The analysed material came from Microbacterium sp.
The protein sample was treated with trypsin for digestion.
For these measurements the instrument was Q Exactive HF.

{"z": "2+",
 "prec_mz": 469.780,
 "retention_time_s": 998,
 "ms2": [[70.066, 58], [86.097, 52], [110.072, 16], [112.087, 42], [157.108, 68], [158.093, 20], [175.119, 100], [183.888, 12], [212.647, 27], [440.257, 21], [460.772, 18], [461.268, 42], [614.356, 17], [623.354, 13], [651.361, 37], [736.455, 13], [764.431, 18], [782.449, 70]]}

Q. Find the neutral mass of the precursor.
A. Evaluating 2 × (m/z − 1.00728) gives 937.545 Da.

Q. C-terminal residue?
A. Arginine (R).

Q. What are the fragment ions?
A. y1 +R 175.119 | y6 614.356 | y8 +PA 782.449 | b7 651.361 | b8 +L 764.431 | y1-18 157.108 | y1-17 158.093 | prec-18^2 460.772 | prec-17^2 461.268 | imm P 70.066 | imm L/I 86.097 | imm R-17 112.087

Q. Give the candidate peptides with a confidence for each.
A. RPAPASALR
Reliability: high, 99%

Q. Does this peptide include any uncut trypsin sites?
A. Zero missed sites.